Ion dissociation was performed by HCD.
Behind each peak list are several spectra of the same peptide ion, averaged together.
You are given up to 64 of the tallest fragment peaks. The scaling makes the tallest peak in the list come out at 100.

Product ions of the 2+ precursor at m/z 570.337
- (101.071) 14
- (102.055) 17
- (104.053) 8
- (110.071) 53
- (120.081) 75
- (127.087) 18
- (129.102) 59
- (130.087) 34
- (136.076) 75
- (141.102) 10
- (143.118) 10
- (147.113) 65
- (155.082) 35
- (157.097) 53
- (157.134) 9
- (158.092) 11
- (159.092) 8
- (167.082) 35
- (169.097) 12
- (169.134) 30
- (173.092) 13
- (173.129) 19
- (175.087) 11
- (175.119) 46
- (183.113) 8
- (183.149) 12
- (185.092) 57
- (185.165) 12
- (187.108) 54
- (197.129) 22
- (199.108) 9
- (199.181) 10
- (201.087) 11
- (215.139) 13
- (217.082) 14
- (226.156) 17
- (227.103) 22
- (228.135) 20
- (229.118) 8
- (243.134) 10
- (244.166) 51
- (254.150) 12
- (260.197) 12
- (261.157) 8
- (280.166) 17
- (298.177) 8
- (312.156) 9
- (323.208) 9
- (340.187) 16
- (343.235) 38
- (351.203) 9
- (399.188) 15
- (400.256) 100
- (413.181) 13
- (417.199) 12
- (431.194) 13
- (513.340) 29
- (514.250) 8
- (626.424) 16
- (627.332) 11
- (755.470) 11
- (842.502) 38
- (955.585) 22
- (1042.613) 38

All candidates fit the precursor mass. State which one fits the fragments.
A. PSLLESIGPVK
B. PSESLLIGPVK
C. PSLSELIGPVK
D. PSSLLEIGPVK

PSLSELIGPVK, choice C. A count of matched b and y ions gives 10 for A, 10 for B, 13 for C and 9 for D.

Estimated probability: 99%
Interpreted peaks:
  400.26 y4
  147.11 y1
  129.10 y1-H2O
  185.09 b2
  157.10 a2
  343.24 y3
  1042.61 y10
  842.50 y8
  167.08 b2-H2O
  130.09 y1-NH3
  513.34 y5
  955.59 y9
  102.06 immonium E
  280.17 b3-H2O
  626.42 y6
  254.15 internal GPV
  417.20 internal SLSE
  755.47 y7
  627.33 b6
  298.18 b3
  514.25 b5